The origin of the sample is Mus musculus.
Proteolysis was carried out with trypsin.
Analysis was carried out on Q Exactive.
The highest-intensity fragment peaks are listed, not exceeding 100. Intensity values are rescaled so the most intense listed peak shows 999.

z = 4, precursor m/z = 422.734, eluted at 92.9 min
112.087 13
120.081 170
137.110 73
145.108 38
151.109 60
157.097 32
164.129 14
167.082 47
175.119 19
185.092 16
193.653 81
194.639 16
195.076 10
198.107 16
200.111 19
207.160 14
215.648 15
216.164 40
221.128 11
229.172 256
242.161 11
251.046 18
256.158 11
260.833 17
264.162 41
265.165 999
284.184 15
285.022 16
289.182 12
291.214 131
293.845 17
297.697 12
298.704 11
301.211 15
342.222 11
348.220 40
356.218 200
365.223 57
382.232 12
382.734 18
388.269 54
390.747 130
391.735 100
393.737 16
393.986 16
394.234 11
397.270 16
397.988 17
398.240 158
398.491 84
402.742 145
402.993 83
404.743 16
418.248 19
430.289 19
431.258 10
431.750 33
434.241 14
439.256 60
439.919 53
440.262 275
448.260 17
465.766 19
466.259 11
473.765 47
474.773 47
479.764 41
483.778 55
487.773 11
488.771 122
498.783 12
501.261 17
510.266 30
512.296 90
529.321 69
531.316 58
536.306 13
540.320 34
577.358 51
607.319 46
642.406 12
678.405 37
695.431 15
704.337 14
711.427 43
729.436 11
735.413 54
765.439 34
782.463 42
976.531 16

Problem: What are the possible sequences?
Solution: (itraq4)-RIDIS(ph)PSTFRK(itraq4)
Reliability: 0.99

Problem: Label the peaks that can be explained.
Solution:
y1+ +K(itraq4)	291.214
y3++ +FR	297.697
y4+ +T	695.431
y4++	348.220
y5+ +S	782.463
y5++	391.735
y6++ +P	440.262
y6+++	293.845
b1+ +(itraq4)-R	301.211
b1++	151.109
b3+ +ID	529.321
b3++	265.165
b4+ +I	642.406
y2-NH3+	430.289
y2-NH3++	215.648
y3-NH3+	577.358
y3-NH3++	289.182
y4-NH3+	678.405
y5-NH3+	765.439
y5-H2O++	382.734
y6-H2O++	431.258
y6-NH3++	431.750
y7-H3PO4++	474.773
y8-H3PO4++	531.316
b2-NH3+	397.270
b3-NH3+	512.296
b3-H2O++	256.158
b5-H3PO4+	711.427
b5-H3PO4++	356.218
b6-H3PO4++	404.743
b7-H3PO4++	448.260
b8-H3PO4++	498.783
parent-H3PO4++++	398.240
int PS-CO	157.097
int PS-H2O	167.082
int PS	185.092
imm(R-NH3)	112.087
imm(F)	120.081
tag ion	145.108
parent-H3PO4++++ M+1	398.491

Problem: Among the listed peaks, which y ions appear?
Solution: y1, y3, y4, y5 and y6.

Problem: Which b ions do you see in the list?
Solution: b1, b3 and b4.

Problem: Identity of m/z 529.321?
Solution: Ion: b3+. m/z: 529.321. Corresponds to the first 3 residues (RID), charge 1+.

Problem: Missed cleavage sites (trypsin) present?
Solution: The count is 2, after R1 and R10.